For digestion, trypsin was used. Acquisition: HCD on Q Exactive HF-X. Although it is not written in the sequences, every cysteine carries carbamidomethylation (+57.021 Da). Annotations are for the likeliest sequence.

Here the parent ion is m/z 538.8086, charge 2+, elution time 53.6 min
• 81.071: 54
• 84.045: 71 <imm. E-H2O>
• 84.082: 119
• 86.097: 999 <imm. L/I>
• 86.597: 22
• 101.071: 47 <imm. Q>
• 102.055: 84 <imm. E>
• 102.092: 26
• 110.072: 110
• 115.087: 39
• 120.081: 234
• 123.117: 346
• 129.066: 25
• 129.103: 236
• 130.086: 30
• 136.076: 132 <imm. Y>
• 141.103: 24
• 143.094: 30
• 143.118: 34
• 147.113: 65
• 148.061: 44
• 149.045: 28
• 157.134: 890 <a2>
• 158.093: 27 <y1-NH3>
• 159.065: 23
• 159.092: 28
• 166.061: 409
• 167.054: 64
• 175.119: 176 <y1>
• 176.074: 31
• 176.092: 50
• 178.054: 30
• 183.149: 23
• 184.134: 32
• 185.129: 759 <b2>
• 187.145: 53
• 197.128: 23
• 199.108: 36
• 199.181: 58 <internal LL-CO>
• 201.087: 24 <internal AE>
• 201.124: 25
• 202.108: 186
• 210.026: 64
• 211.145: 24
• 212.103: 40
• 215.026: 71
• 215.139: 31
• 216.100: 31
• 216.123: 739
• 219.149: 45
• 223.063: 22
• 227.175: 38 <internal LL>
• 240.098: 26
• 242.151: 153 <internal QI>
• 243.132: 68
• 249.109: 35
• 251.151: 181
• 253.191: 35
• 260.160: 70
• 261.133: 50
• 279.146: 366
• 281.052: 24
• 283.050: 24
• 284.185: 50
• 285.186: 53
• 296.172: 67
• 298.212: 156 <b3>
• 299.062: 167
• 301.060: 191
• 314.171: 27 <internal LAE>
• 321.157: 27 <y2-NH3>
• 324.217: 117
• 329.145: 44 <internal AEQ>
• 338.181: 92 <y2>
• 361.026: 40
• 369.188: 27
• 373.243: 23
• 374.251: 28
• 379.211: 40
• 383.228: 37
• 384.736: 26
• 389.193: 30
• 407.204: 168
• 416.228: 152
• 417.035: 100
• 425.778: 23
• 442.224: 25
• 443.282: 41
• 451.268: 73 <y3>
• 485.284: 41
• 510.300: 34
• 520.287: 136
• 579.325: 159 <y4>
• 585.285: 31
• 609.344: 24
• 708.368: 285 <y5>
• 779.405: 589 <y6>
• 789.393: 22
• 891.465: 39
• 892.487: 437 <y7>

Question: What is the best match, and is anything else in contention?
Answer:
1. ALLAEQIYR 99%

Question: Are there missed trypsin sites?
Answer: Missed sites: 0.